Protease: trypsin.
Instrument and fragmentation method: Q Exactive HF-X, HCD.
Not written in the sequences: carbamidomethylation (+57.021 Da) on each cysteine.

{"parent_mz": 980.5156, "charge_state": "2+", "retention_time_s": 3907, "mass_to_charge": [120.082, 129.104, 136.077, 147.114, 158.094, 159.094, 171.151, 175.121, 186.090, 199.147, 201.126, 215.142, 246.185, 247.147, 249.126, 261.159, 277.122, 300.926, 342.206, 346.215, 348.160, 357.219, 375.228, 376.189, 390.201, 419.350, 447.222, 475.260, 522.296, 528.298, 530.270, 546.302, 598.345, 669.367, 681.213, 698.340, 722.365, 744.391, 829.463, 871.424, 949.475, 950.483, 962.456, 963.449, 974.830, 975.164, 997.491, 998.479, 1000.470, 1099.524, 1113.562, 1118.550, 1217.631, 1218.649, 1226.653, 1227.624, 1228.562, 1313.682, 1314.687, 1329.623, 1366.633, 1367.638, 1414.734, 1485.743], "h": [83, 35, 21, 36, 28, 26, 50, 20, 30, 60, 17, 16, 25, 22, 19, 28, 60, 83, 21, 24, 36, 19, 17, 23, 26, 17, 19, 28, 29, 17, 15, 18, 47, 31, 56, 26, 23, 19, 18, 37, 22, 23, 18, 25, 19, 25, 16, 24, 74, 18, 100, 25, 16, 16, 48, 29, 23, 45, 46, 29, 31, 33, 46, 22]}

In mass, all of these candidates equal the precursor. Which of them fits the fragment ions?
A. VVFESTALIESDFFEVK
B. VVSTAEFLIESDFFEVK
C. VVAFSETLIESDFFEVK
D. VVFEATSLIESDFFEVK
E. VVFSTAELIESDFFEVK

D.

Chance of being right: 0.99
Ions assigned: 120.082 [imm(F)], 129.104 [y1-H2O], 147.114 [y1], 171.151 [a2], 199.147 [b2], 246.185 [y2], 346.215 [b3], 348.160 [FEA internal], 357.219 [y3-H2O], 375.228 [y3], 376.189 [VFE internal], 475.260 [b4], 522.296 [y4], 546.302 [b5], 669.367 [y5], 829.463 [b8-H2O], 871.424 [y7], 1000.470 [y8], 1113.562 [y9], 1226.653 [y10], 1313.682 [y11], 1314.687 [y11 M+1], 1414.734 [y12], 1485.743 [y13]